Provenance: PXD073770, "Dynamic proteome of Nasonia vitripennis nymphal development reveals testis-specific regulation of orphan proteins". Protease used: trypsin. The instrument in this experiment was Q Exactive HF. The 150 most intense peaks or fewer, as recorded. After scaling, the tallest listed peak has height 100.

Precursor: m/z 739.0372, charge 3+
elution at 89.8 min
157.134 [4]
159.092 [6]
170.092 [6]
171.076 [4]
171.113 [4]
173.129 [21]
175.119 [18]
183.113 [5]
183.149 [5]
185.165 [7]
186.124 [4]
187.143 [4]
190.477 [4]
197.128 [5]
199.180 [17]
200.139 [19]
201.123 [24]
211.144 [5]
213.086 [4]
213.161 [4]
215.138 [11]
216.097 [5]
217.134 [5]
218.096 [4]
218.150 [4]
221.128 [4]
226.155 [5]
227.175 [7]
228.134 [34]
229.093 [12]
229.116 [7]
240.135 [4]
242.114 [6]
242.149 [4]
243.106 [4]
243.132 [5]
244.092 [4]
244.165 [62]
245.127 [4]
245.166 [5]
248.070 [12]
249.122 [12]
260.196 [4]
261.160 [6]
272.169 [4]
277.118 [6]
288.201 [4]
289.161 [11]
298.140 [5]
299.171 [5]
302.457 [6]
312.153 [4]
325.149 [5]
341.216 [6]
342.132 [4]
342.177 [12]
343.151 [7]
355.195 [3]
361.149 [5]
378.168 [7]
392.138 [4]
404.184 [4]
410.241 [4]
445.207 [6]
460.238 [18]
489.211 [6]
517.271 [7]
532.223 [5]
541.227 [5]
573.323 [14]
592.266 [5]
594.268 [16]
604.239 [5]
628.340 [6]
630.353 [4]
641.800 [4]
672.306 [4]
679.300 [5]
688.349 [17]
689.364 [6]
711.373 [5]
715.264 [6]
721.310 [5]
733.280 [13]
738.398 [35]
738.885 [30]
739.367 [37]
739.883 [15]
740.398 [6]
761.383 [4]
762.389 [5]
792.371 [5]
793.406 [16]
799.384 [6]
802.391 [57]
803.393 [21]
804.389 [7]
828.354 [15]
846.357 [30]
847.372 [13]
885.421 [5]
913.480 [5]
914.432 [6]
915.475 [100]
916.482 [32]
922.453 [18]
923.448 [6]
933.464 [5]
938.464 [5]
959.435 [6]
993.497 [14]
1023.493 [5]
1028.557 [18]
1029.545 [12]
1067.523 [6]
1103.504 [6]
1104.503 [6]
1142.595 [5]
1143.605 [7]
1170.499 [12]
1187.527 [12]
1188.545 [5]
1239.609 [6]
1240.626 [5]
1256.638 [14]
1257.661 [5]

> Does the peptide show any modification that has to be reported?
Reportable modification: yes; carbamidomethylation on C1.

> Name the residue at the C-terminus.
Lysine, K.

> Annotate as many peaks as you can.
y2 +PK: 244.165
y4 +SE: 460.238
y5 +I: 573.323
y6 +D: 688.349
y7 +N: 802.391
y8 +L: 915.475
y9 +L: 1028.557
y10 +N: 1142.595
y11 +N: 1256.638
b2 +C(+57.02)S: 248.070
b3 +I: 361.149
b4 +Q: 489.211
b5 +D: 604.239
b6 +E: 733.280
b7 +L: 846.357
b8 +L: 959.435
b10 +NN: 1187.527
y2-H2O: 226.155
y3-H2O: 355.195
y11-NH3: 1239.609
b6-H2O: 715.264
b7-H2O: 828.354
b10-NH3: 1170.499
int SI-CO: 173.129
int SI-H2O: 183.113
int LL-CO: 199.180
int LN-CO: 200.139
int SI: 201.123
int EL-CO: 215.138
int QD-CO: 216.097
int LL: 227.175
int LN: 228.134
int NN: 229.093
int DI: 229.116
int IQ: 242.149
int EL: 243.132
int QD: 244.092
int LLN: 341.216
y2 iso1: 245.166
y7 iso1: 803.393
y8 iso1: 916.482
y10 iso1: 1143.605

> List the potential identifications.
C(+57.02)SIQDELLNNLLNDISEPK
Certainty: very strong
Close rivals: none close
Further peaks fit a co-eluting peptide: QNVFDDFQC(+57.02)AAEYLIDNR, charge 3, m/z 740.00; its peaks: y1 175.119, b2 243.106, y2 289.161, b3 342.177, y3 404.184, y4 517.271, y5 630.353, y7 922.453, y8 993.497